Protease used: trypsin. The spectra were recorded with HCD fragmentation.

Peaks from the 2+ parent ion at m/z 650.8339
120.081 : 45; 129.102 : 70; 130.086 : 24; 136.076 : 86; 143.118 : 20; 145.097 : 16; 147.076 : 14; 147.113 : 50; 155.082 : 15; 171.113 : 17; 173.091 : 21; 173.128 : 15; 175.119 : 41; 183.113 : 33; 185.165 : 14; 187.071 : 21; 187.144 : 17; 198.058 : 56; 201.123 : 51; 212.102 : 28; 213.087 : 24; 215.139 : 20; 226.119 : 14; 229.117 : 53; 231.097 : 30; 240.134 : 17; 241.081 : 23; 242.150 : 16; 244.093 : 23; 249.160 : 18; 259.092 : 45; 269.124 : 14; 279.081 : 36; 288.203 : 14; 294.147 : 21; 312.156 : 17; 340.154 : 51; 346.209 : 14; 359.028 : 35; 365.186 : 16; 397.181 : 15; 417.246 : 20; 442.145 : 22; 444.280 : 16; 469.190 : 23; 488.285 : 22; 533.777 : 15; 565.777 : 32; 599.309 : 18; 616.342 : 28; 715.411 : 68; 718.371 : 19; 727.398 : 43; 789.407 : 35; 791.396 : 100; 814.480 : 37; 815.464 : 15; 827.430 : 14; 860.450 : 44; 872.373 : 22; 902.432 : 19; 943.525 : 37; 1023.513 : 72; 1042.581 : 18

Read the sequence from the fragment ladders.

From precursor m/z 650.8339 and charge 2+, the neutral mass comes to 1299.653 Da.

y ions, from the C-terminus, starting at water plus a proton (19.018):
y1 147.113: +128.095 = K
y3 346.209: +199.096 = tentatively A + Q, order unknown
y4 417.246: +71.037 = A
y5 488.285: +71.039 = A
y6 616.342: +128.057 = Q
y7 715.411: +99.069 = V
y8 814.480: +99.069 = V
y9 943.525: +129.045 = E
y10 1042.581: +99.056 = V
From the last y ion up to MH+: 258.08 = tentatively E + E

The steps fix [258.08 Da]VEVVQAA[199.096 Da]K, where a mass stands for residues that they leave open.

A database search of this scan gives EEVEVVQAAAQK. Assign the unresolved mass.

EE weighs 258.085, for the gap of 258.08.
AQ weighs 199.096, for the gap of 199.096.
The peptide's calculated mass is 1299.667 Da.

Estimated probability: 0.90
Marked peaks:
m/z 147.113: y1
m/z 346.209: y3
m/z 417.246: y4
m/z 488.285: y5
m/z 616.342: y6
m/z 715.411: y7
m/z 814.480: y8
m/z 943.525: y9
m/z 1042.581: y10
m/z 259.092: b2
m/z 129.102: y1-H2O
m/z 130.086: y1-NH3
m/z 241.081: b2-H2O
m/z 340.154: b3-H2O
m/z 469.190: b4-H2O
m/z 231.097: a2